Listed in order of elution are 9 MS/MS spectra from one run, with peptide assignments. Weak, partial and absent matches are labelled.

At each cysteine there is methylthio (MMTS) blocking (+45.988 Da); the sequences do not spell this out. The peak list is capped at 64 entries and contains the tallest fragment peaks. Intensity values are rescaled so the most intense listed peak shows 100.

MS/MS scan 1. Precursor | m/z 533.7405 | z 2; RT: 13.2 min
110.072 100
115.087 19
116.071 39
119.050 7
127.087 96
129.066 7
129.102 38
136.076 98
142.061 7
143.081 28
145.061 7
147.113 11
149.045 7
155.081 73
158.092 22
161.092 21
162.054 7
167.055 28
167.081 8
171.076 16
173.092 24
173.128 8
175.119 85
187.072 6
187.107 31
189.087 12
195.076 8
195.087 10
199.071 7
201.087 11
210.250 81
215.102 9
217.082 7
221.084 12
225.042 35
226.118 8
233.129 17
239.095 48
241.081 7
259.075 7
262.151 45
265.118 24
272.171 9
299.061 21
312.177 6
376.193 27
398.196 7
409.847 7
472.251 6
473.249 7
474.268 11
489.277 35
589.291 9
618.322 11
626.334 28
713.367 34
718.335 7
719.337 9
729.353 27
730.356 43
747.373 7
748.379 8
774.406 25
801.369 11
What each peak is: none made
Proposed peptides: unassigned

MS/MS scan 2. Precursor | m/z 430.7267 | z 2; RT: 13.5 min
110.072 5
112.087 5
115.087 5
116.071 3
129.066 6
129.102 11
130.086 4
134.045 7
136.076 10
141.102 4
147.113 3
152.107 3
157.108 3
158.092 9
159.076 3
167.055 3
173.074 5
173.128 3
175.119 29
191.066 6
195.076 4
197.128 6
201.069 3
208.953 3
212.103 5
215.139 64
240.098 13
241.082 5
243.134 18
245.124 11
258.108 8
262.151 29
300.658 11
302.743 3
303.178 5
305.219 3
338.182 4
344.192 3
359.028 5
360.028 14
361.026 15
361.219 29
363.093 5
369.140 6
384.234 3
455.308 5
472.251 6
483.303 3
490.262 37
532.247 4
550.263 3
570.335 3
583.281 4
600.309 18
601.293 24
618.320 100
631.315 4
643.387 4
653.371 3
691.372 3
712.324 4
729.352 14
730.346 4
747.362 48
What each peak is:
618.320,y5
215.139,a2
747.362,y6
490.262,y4
262.151,y2
175.119,y1
361.219,y3
601.293,y5-NH3
600.309,y5-H2O
243.134,b2
729.352,y6-H2O
240.098,internal-EQ-H2O
245.124,y2-NH3
300.658,y5-H2O++
158.092,y1-NH3
258.108,internal-EQ
472.251,y4-H2O
112.087,imm(R-NH3)
344.192,y3-NH3
157.108,y1-H2O
Proposed peptides:
- LEQEVSR (confidence 0.90)
Precursor error: -1.3 ppm

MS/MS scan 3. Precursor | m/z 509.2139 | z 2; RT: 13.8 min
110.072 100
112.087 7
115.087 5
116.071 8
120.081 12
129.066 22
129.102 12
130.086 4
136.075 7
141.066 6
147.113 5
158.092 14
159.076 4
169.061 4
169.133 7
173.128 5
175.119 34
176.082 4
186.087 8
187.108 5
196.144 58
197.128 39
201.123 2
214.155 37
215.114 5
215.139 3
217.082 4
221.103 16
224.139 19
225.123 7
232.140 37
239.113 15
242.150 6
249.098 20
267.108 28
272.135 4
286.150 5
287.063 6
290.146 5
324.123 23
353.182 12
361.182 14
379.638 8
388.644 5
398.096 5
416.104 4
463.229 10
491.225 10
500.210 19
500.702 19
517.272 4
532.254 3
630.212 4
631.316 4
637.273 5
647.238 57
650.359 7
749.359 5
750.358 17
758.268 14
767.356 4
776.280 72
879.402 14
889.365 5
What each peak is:
110.072,imm(H)
776.280,y6
647.238,y5
232.140,y2
214.155,a2
175.119,y1
267.108,internal-EH
324.123,y5++
249.098,internal-EH-H2O
500.702,precursor-NH3++
224.139,b2-H2O
500.210,precursor-H2O++
239.113,internal-EH-CO
361.182,y3
158.092,y1-NH3
758.268,y6-H2O
353.182,b3-H2O
491.225,b4-NH3
379.638,y6-H2O++
225.123,b2-NH3
112.087,imm(R-NH3)
287.063,internal-HC
242.150,b2
398.096,internal-EHC-H2O
215.114,y2-NH3
889.365,y7
388.644,y6++
630.212,y5-NH3
416.104,internal-EHC
Proposed peptides:
- QIEHCEGR (confidence 0.99)
Precursor error: -3.5 ppm

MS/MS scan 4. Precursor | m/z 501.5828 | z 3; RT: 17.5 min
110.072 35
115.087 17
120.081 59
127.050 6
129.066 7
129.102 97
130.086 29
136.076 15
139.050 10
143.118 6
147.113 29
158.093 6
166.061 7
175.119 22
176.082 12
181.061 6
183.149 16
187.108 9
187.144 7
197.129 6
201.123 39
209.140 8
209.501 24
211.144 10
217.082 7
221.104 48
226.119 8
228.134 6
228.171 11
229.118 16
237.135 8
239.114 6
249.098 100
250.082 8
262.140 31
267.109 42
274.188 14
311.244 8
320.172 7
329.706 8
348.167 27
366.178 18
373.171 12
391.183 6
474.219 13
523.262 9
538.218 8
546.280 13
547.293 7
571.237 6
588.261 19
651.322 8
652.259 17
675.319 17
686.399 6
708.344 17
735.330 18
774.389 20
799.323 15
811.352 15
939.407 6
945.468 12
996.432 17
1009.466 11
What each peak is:
249.098,b2-H2O
129.102,y1-H2O
120.081,imm(F)
267.109,b2
110.072,imm(H)
262.140,y2
130.086,y1-NH3
147.113,y1
348.167,b3-H2O
588.261,y5-CH4SO
735.330,y6-CH4SO
366.178,b3
652.259,y5
183.149,internal-PL-CO
799.323,y6
474.219,y4-CH4SO
373.171,y3-H2O
945.468,y8-CH4SO
228.171,internal-VK
1009.466,y8
211.144,internal-PL
538.218,y4
237.135,internal-HV
209.140,internal-HV-CO
391.183,y3
239.114,a2
686.399,b6-H2O
Proposed peptides:
- EHVKPLFNM[+15.9949]EDK (confidence 0.99)
Precursor error: +2.0 ppm

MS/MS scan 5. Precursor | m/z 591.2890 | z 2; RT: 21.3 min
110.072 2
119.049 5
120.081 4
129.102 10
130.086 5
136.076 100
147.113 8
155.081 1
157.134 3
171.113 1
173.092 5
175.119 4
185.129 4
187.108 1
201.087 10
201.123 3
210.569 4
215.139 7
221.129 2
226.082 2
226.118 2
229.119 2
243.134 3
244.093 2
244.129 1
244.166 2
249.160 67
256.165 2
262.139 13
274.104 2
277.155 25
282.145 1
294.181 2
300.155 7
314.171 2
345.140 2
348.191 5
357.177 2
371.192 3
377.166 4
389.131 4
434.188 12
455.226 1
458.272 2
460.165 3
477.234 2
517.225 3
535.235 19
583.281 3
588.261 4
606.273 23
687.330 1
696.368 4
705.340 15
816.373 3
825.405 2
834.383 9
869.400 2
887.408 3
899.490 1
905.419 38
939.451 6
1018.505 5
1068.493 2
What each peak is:
136.076,imm(Y)
249.160,a2
905.419,y9
277.155,b2
606.273,y6
535.235,y5
705.340,y7
262.139,y2
434.188,y4
129.102,y1-H2O
201.087,internal-AE
834.383,y8
147.113,y1
300.155,internal-AEV
173.092,internal-AT
348.191,b3
1018.505,y10
130.086,y1-NH3
377.166,y3
389.131,internal-TGDD
588.261,y6-H2O
185.129,internal-LA
201.123,internal-EV-CO
816.373,y8-H2O
517.225,y5-H2O
887.408,y9-H2O
371.192,internal-AEVA
157.134,internal-LA-CO
314.171,internal-LAE
345.140,internal-ATGD
274.104,internal-TGD
477.234,b4
229.119,internal-EV
171.113,internal-VA
155.081,internal-AT-H2O
244.129,y2-H2O
282.145,internal-AEV-H2O
687.330,y7-H2O
Proposed peptides:
- YLAEVATGDDK (confidence 0.99)
Precursor error: +1.9 ppm

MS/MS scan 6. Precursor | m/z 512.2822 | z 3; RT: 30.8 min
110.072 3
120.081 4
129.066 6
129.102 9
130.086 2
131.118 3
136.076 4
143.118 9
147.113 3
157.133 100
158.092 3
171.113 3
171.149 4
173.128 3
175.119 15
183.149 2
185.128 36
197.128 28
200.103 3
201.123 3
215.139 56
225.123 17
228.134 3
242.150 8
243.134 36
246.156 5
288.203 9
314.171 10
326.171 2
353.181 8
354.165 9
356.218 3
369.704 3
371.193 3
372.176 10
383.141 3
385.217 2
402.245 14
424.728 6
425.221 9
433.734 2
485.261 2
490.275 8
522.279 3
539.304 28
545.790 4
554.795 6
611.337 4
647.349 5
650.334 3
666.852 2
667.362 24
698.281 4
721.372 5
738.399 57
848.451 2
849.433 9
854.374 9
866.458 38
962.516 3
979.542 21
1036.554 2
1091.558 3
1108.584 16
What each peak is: none made
Proposed peptides: unassigned

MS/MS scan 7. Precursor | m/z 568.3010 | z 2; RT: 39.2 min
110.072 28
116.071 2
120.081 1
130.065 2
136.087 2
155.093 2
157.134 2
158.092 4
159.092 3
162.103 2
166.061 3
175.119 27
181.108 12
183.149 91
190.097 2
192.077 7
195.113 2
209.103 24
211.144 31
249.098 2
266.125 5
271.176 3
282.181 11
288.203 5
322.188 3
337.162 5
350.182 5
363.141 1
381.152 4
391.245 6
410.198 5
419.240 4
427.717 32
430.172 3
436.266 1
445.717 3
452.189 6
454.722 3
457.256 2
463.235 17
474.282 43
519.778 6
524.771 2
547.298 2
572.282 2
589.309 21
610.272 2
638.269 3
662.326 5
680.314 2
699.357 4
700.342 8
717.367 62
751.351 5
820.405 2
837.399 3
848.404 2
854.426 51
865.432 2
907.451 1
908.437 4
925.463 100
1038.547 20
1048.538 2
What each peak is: none made
Proposed peptides: unassigned

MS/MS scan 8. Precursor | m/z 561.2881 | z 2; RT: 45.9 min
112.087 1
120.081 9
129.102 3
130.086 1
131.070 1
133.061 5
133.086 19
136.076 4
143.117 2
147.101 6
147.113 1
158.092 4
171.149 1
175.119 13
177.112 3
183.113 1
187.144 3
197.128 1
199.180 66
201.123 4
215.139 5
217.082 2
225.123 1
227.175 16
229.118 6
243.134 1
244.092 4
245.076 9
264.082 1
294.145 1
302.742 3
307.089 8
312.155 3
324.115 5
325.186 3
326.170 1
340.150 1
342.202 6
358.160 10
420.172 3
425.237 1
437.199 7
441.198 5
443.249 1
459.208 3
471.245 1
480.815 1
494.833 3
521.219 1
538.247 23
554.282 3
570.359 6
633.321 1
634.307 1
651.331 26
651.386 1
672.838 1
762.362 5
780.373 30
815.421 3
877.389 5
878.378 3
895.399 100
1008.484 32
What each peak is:
895.399,y7
199.180,a2
1008.484,y8
780.373,y6
651.331,y5
538.247,y4
227.175,b2
175.119,y1
358.160,internal-LDE
245.076,internal-DE
307.089,y2-NH3
437.199,y3
229.118,internal-LD
342.202,b3
877.389,y7-H2O
215.139,internal-LT
762.362,y6-H2O
324.115,y2
201.123,internal-LD-CO
158.092,y1-NH3
459.208,internal-DELT
878.378,y7-NH3
420.172,y3-NH3
187.144,internal-LT-CO
217.082,internal-DE-CO
197.128,internal-LT-H2O
112.087,imm(R-NH3)
471.245,b4
633.321,y5-H2O
225.123,internal-EL-H2O
443.249,a4
521.219,y4-NH3
634.307,y5-NH3
340.150,internal-LDE-H2O
326.170,y5++
243.134,internal-EL
Proposed peptides:
- ILDELTLCR (confidence 0.99)
Precursor error: -0.4 ppm

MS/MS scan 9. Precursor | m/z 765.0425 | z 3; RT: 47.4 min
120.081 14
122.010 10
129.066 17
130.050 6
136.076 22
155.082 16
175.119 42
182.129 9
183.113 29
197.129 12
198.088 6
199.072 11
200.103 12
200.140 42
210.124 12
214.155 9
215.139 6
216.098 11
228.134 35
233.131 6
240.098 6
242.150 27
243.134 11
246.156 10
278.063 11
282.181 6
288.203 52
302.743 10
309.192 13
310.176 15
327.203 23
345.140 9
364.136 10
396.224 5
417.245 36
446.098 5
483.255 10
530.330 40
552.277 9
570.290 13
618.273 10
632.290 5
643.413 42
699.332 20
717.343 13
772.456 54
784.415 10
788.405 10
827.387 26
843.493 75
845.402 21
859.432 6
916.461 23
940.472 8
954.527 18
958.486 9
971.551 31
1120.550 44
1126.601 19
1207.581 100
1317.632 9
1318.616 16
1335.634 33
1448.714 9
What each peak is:
1207.581,y10
843.493,y7
772.456,y6
288.203,y2
1120.550,y9
200.140,a2
643.413,y5
175.119,y1
530.330,y4
417.245,y3
228.134,b2
1335.634,y11
971.551,y8
242.150,internal-QL
827.387,b8-H2O
327.203,b3
845.402,b8
699.332,b7-H2O
954.527,y8-NH3
1318.616,y11-NH3
310.176,b3-NH3
570.290,b6-H2O
717.343,b7
309.192,b3-H2O
210.124,b2-H2O
200.103,internal-QA
278.063,internal-CQ
216.098,internal-QS
243.134,internal-EI
483.255,b5-H2O
345.140,internal-SEQ
1317.632,y11-H2O
214.155,internal-QL-CO
1448.714,y12
958.486,b9
940.472,b9-H2O
215.139,internal-EI-CO
198.088,internal-QS-H2O
396.224,b4-H2O
Proposed peptides:
- QVVSSSEQLQSCQAEIIELR (confidence 0.99)
Precursor error: -1.4 ppm

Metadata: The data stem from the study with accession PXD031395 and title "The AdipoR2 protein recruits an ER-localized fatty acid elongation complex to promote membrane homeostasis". Organisms in this study: Caenorhabditis elegans and Homo sapiens. Anti-HA immunoprecipitation, glycine elution; FASP (worms) or S-Trap (HEK293) trypsin digestion, C18 desalting; nanoLC C18 reversed-phase, data-dependent acquisition on Q Exactive HF (HCD) or Orbitrap Fusion (CID, ion trap); Proteome Discoverer/Mascot search. The sample: strain: HEK293; material: cells; genotype: HA::AdipoR2 stable expression; extract: anti-HA immunoprecipitate; method: Q Exactive HF, HCD. The peptides result from digestion with trypsin. Fragmentation used: HCD.